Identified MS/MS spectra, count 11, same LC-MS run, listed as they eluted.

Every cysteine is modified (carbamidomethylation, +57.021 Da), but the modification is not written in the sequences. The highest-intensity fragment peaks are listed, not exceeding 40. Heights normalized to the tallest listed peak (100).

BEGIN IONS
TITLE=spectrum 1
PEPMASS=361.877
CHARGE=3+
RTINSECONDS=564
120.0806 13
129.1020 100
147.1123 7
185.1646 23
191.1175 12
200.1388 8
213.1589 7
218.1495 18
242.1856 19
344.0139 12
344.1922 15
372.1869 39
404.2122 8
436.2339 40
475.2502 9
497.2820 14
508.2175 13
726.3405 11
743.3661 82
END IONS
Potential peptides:
#1 VLKPGNAGEAK (very strong)
Molecular formula: C47H82N14O15
Precursor neutral mass: 1082.609 Da
Stretches of unproven order: V1-L2, P4-N6, G8-E9
Fragment annotation: {"129.1020": "y1-H2O", "743.3661": "y8", "436.2339": "y9++", "372.1869": "y8++", "185.1646": "a2", "242.1856": "int. LK", "218.1495": "y2", "726.3405": "y8-NH3", "475.2502": "y5", "404.2122": "y4", "200.1388": "y2-H2O", "213.1589": "b2", "147.1123": "y1"}

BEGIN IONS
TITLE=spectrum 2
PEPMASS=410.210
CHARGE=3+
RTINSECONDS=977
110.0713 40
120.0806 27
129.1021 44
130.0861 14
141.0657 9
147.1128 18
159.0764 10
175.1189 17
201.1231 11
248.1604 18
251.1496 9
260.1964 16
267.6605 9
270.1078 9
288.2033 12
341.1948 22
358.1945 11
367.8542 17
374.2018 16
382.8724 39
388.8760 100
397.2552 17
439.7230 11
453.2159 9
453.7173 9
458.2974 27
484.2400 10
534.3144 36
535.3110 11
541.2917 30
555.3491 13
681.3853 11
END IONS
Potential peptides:
#1 M[Oxidation]GTEIFHHLK (very strong)
Molecular formula: C55H85N15O15S
Precursor neutral mass: 1227.608 Da
Stretches of unproven order: G2-I5
Fragment annotation: {"388.8760": "parent-CH4SO+++", "129.1021": "y1-H2O", "110.0713": "imm H", "534.3144": "y4", "541.2917": "y9++", "120.0806": "imm F", "341.1948": "y5++", "147.1128": "y1", "397.2552": "y3", "260.1964": "y2", "130.0861": "y1-NH3", "681.3853": "y5", "484.2400": "b5-CH4SO", "267.6605": "y4++", "141.0657": "b2-CH4SO"}

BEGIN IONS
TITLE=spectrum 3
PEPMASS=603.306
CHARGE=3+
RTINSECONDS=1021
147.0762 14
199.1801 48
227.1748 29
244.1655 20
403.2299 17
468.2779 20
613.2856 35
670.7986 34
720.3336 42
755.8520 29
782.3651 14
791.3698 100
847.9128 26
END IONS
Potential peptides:
#1 ILAAVDVGNQDEDHRR (strong)
Molecular formula: C74H122N26O27
Precursor neutral mass: 1806.896 Da
Stretches of unproven order: V7-D13, H14-R16
Fragment annotation: {"791.3698": "y14++", "199.1801": "a2", "720.3336": "y12++", "613.2856": "y10++", "670.7986": "y11++", "227.1748": "b2", "755.8520": "y13++", "847.9128": "y15++", "468.2779": "y3", "782.3651": "y14-H2O++"}

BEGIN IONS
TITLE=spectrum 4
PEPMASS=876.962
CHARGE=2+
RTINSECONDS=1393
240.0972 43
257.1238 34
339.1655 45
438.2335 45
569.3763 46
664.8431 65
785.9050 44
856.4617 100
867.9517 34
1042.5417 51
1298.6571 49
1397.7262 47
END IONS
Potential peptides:
#1 QQVVQQWPQAAGSLGR (strong)
Molecular formula: C76H121N25O23
Precursor neutral mass: 1751.909 Da
Stretches of unproven order: P8-R16
Fragment annotation: {"856.4617": "y9", "1042.5417": "y10", "1298.6571": "y12", "1397.7262": "y13", "438.2335": "b4-NH3", "339.1655": "b3-NH3", "240.0972": "b2-NH3", "257.1238": "b2", "867.9517": "parent-H2O++"}

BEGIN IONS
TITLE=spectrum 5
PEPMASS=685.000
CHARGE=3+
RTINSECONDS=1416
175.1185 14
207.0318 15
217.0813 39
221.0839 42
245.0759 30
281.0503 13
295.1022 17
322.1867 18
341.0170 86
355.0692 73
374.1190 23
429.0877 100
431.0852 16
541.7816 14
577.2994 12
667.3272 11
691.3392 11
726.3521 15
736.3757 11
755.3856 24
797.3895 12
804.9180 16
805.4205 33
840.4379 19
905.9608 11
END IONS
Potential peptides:
#1 DEEAVLNEVERGEDHALK (strong)
Molecular formula: C85H137N25O34
Precursor neutral mass: 2051.978 Da
Stretches of unproven order: D1-E2, L6-E8, V9-K18
Fragment annotation: {"217.0813": "a2", "245.0759": "b2", "755.3856": "y13++", "374.1190": "b3", "840.4379": "y15++", "322.1867": "int. HAL", "804.9180": "y14++", "577.2994": "y10++"}

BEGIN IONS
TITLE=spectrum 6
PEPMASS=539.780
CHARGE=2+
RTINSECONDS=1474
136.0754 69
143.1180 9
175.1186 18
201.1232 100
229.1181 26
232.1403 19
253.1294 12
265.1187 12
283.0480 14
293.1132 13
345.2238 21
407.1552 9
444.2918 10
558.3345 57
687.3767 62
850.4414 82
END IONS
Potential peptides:
#1 DLYENVLGR (very strong)
Molecular formula: C47H75N13O16
Precursor neutral mass: 1077.545 Da
Stretches of unproven order: D1-L2
Fragment annotation: {"201.1232": "a2", "850.4414": "y7", "136.0754": "imm Y", "687.3767": "y6", "558.3345": "y5", "229.1181": "b2", "345.2238": "y3", "232.1403": "y2", "175.1186": "y1", "293.1132": "int. YE", "265.1187": "int. YE-CO", "444.2918": "y4", "407.1552": "int. YEN"}

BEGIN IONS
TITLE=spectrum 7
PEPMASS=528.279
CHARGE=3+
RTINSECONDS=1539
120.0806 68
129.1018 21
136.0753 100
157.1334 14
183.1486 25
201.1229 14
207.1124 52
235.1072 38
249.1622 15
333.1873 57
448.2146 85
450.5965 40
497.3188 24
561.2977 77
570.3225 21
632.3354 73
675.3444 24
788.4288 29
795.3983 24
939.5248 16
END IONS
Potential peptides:
#1 LKNDFGIYALDTGR (strong)
Molecular formula: C71H111N19O22
Precursor neutral mass: 1581.815 Da
Stretches of unproven order: L1-G6, T12-R14
Fragment annotation: {"136.0753": "imm Y", "448.2146": "y4", "561.2977": "y5", "632.3354": "y6", "120.0806": "imm F", "333.1873": "y3", "207.1124": "int. YA-CO", "235.1072": "int. YA", "788.4288": "b7", "675.3444": "b6", "795.3983": "y7"}

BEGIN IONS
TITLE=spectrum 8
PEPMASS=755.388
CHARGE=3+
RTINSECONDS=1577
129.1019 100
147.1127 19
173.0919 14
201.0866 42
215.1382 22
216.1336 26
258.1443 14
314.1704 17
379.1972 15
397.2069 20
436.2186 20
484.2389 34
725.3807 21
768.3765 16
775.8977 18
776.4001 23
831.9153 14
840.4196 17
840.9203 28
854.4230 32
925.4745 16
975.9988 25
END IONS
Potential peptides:
#1 EAITGLEGEGAQGAHDLGALVQK (strong)
Molecular formula: C96H158N28O35
Precursor neutral mass: 2263.142 Da
Stretches of unproven order: E1-A2, G5-L6, G8-Q22
Fragment annotation: {"129.1019": "y1-H2O", "201.0866": "b2", "840.9203": "y17++ M+1", "975.9988": "y20++", "776.4001": "y16++ M+1", "397.2069": "b4-H2O", "147.1127": "y1", "775.8977": "y16++", "314.1704": "b3", "840.4196": "y17++", "925.4745": "y19++", "258.1443": "y2-NH3", "173.0919": "a2"}

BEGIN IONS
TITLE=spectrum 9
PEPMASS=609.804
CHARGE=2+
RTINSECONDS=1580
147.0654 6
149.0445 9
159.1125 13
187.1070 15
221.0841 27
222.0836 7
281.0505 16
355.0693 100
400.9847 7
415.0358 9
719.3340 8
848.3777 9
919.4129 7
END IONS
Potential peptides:
#1 SVLAEYAESHL (strong)
Molecular formula: C54H83N13O19
Precursor neutral mass: 1217.593 Da
Stretches of unproven order: S1-V2, Y6-L11
Fragment annotation: {"187.1070": "b2", "159.1125": "a2", "848.3777": "y7", "719.3340": "y6", "919.4129": "y8"}

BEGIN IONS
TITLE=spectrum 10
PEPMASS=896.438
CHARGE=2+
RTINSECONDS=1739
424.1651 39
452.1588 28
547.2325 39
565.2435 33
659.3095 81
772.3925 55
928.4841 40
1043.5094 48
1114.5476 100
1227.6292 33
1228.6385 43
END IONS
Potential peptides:
#1 SCGFLIADGVLPSNEGR (strong)
Molecular formula: C76H122N22O26S
Precursor neutral mass: 1790.861 Da
Stretches of unproven order: S1-F4, G9-V10, P12-R17
Fragment annotation: {"1114.5476": "y11", "659.3095": "y6", "772.3925": "y7", "1043.5094": "y10", "1228.6385": "y12 M+1", "928.4841": "y9", "424.1651": "a4", "547.2325": "b5-H2O", "1227.6292": "y12", "565.2435": "b5", "452.1588": "b4"}

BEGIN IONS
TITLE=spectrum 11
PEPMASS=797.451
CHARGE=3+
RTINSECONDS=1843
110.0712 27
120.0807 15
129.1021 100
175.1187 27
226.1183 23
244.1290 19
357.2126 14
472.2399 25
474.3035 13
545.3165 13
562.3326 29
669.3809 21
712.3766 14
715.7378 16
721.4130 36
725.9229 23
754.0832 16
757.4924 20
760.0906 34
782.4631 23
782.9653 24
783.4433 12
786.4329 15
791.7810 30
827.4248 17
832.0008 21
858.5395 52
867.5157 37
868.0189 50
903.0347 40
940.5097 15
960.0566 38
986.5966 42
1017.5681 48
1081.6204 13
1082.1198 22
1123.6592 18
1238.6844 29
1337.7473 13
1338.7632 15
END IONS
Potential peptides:
#1 LDKNDAAVLLVDHQTGLLSLVR (very strong)
Molecular formula: C105H180N30O33
Precursor neutral mass: 2389.331 Da
Stretches of unproven order: L1-D2, N4-D5, G16-L18, S19-V21
Fragment annotation: {"858.5395": "y8", "868.0189": "y16++ M+1", "1017.5681": "y19++", "986.5966": "y9", "903.0347": "y17++", "867.5157": "y16++", "721.4130": "y20+++", "791.7810": "parent-NH3+++", "1238.6844": "y11", "562.3326": "y10++", "175.1187": "y1", "110.0712": "imm H", "782.9653": "y14++ M+1", "782.4631": "y14++", "725.9229": "y13++", "1082.1198": "y20++ M+1", "669.3809": "y12++", "832.0008": "y15++", "757.4924": "y7", "244.1290": "int. DK", "1123.6592": "y10", "827.4248": "b8", "940.5097": "b9", "357.2126": "b3", "1081.6204": "y20++", "1337.7473": "y12", "474.3035": "y4"}

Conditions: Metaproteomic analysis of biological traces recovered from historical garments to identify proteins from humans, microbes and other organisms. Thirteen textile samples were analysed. The sample: material: biological traces on historical clothing; extract: SDS-PAGE single band, trypsin digest. Protease used: trypsin. Acquisition was done on Orbitrap Astral.